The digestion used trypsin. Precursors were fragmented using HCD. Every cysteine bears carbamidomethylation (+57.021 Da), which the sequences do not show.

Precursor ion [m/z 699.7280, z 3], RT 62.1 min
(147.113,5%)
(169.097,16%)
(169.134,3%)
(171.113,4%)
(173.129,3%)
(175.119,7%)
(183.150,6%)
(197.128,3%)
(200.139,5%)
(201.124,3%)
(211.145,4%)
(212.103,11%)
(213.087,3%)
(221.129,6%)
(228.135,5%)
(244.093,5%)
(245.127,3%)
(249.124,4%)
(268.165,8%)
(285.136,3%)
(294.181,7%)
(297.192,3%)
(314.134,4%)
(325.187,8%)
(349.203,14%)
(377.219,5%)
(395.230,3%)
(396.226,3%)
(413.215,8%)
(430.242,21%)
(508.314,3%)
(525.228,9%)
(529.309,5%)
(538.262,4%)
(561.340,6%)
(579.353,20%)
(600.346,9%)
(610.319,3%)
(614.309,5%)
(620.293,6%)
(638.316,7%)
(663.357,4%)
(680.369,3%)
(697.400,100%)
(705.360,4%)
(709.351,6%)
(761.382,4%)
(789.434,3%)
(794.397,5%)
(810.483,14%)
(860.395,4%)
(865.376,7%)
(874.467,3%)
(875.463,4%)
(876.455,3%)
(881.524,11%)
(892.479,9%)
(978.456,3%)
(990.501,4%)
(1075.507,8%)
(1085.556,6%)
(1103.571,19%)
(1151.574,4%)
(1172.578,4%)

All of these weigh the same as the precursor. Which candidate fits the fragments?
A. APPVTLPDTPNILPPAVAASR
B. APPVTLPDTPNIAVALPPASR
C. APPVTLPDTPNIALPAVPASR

C, that is, APPVTLPDTPNIALPAVPASR. Matches among the b and y ions: 6 for A, 8 for B and 12 for C.

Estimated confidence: near certain, 99%
Peak labels: 175.119 is y1 +R, 430.242 is y4 +PAS, 529.309 is y5 +V, 600.346 is y6 +A, 697.400 is y7 +P, 349.203 is y7²⁺, 810.483 is y8 +L, 881.524 is y9 +A, 169.097 is b2 +AP, 579.353 is b6, 892.479 is b9 +PDT, 1103.571 is b11 +PN, 245.127 is y2-NH3, 413.215 is y4-NH3, 680.369 is y7-NH3, 561.340 is b6-H2O, 874.467 is b9-H2O, 1085.556 is b11-H2O, 169.134 is int(PV-CO), 171.113 is int(AV), 173.129 is int(VT-CO), 183.150 is int(LP-CO), 197.128 is int(PV), 200.139 is int(NI-CO), 201.124 is int(VT), 211.145 is int(LP), 212.103 is int(PN), 213.087 is int(PD), 228.135 is int(NI), 268.165 is int(PAV), 294.181 is int(PPV), 314.134 is int(PDT), 325.187 is int(PNI), 395.230 is int(PPVT), 396.226 is int(PNIA), 508.314 is int(PPVTL), 525.228 is int(PDTPN), 638.316 is int(PDTPNI)